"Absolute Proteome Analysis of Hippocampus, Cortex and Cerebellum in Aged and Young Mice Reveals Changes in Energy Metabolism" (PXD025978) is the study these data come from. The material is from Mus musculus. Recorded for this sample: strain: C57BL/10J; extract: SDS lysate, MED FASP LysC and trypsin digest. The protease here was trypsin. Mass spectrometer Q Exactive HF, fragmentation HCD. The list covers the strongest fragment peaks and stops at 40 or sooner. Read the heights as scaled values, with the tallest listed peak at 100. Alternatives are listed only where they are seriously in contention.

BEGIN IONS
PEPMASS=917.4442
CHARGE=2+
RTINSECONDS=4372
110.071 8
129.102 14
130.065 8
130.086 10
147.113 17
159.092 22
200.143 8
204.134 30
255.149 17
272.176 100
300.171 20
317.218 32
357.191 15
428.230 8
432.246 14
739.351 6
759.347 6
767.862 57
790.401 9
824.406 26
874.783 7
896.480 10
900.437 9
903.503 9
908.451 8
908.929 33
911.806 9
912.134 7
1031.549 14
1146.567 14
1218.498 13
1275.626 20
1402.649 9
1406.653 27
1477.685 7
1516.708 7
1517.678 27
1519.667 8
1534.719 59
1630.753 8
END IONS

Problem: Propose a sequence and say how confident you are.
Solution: WIGAMEDQLRSDDLGK, 99%

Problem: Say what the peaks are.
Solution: 129.102 (y1-H2O+) | 130.086 (y1-NH3+) | 147.113 (y1+) | 159.092 (imm. W) | 204.134 (y2+) | 272.176 (a2+) | 300.171 (b2+) | 317.218 (y3+) | 357.191 (b3+) | 428.230 (b4+) | 432.246 (y4+) | 739.351 (y13++) | 759.347 (b13++) | 767.862 (y14++) | 790.401 (y7+) | 824.406 (y15++) | 908.929 (precursor-NH3++) | 1031.549 (y9+) | 1146.567 (y10+) | 1275.626 (y11+) | 1402.649 (b12+) | 1406.653 (y12+) | 1477.685 (y13+) | 1516.708 (y14-H2O+) | 1517.678 (b13+) | 1534.719 (y14+) | 1630.753 (b14+)

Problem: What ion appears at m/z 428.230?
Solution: m/z: 428.230 | Ion: b4+ | Description: the first 4 residues (WIGA), charge 1+

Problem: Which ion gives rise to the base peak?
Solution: The peak at m/z 272.176 is assigned to a2+, which represents the first 2 residues (WI), charge 1+, minus CO.

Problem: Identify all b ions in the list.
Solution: b2, b3, b4, b12, b13 and b14.

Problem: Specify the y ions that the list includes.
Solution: y1, y2, y3, y4, y7, y9, y10, y11, y12, y13, y14 and y15.